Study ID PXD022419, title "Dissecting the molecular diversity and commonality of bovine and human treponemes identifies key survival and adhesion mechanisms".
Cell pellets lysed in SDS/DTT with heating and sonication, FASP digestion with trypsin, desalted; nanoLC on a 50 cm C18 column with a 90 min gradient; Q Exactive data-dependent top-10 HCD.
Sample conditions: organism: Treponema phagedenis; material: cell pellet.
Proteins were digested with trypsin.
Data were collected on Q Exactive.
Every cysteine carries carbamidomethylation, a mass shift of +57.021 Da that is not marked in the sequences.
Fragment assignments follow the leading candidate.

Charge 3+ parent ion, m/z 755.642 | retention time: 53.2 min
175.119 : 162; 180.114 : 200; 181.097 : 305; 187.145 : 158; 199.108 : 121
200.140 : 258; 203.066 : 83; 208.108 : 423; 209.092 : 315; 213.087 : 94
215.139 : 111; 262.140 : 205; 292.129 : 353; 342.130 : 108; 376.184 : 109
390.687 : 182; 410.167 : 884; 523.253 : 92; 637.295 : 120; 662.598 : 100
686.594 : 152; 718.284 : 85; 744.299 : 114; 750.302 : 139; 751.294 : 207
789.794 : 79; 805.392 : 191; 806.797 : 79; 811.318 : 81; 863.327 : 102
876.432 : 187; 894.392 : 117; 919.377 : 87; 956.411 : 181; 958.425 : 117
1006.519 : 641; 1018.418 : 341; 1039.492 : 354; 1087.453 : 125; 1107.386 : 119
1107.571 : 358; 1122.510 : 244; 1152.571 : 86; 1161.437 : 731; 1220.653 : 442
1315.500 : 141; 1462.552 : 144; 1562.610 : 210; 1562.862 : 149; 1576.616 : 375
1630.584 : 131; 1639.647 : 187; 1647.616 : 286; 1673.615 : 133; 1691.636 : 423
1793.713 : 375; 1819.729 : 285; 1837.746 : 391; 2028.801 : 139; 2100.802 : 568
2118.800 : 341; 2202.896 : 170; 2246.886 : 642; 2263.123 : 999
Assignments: 262.14 y2, 376.18 y3, 523.25 y4, 637.30 y5, 956.41 y8, 1087.45 y9, 1639.65 y14, 1837.75 y16, 919.38 y16(2+), 2118.80 b19, 811.32 y14-H2O(2+), 1819.73 y16-H2O, 208.11 b2-H2O, 209.09 b2-NH3, 410.17 b4-H2O, 894.39 b9-H2O, 1161.44 b11-NH3, 2100.80 b19-H2O
Potential peptides:
  QPSDPTTGQIDMSTMNFNDK + a calcium ion in place of two protons (+37.947 Da) (site open) 0.40
Neutral mass: 2263.904 Da